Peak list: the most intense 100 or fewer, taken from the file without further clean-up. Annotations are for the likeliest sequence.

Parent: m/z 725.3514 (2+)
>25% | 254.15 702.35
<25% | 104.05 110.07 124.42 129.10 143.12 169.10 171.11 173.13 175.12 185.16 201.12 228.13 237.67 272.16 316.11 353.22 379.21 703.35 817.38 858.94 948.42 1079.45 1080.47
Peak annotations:
mz,ion
175.12,y1 +R
702.35,y6
817.38,y7 +D
948.42,y8 +M
171.11,b2 +AV
272.16,b3 +T
254.15,b3-H2O
353.22,b4-H2O
143.12,a2
173.13,internal VT-CO
201.12,internal VT
104.05,M immonium
703.35,y6+i
Proposed sequence: AVTVMMDPNSTQR, 99%
Backbone bonds with an ion: 6 of 12
Protein's organism: Homo sapiens
Observed mass: 1448.688 Da

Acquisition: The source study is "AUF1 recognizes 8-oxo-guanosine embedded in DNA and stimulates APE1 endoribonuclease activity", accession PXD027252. The sample derives from Homo sapiens. For digestion, trypsin was used. MS/MS on Q Exactive, fragmentation by HCD.